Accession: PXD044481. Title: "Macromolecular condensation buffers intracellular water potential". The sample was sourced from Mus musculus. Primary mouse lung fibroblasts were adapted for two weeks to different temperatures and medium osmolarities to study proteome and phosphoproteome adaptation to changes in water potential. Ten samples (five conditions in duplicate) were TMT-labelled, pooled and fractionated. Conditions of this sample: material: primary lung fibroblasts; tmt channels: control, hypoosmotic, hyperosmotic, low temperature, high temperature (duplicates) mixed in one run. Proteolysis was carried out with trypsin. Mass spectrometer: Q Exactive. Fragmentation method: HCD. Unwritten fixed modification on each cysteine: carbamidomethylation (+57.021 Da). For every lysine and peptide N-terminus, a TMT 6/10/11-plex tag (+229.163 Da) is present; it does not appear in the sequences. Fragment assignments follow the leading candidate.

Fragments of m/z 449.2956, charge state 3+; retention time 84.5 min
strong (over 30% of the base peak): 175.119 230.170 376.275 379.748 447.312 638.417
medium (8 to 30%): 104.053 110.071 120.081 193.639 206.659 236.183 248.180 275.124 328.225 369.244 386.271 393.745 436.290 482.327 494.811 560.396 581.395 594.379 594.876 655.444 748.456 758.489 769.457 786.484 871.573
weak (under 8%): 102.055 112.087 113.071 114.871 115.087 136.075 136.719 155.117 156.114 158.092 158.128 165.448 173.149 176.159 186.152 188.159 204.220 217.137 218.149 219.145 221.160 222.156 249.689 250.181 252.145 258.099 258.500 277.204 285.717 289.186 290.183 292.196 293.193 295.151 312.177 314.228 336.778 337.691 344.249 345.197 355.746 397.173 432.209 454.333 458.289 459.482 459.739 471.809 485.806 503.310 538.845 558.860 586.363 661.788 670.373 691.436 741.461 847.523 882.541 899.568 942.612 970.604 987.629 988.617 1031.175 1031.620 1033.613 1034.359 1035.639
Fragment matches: 376.275 [y1], 447.312 [y2], 560.396 [y3], 691.436 [y4], 748.456 [y5], 847.523 [y6], 386.271 [b1], 193.639 [b1^2], 250.181 [b2^2], 655.444 [b4], 328.225 [b4^2], 786.484 [b5], 393.745 [b5^2], 899.568 [b6], 970.604 [b7], 485.806 [b7^2], 482.327 [b2-NH3], 581.395 [b3-NH3], 638.417 [b4-NH3], 769.457 [b5-NH3], 882.541 [b6-NH3], 758.489 [a5], 871.573 [a6], 942.612 [a7], 104.053 [imm(M)], 112.087 [imm(R-NH3)], 230.170 [whole tag]
Candidates, best first:
1. RIVGMIAK	99%
Elemental formula: C55[13C]8H114N14[15N]2O13S | Calculated monoisotopic mass: 1344.8681 Da | Mass error: -2.3 ppm | From protein: AP-3 complex subunit beta-1 (Ap3b1, Q9Z1T1) | Residues: 65-72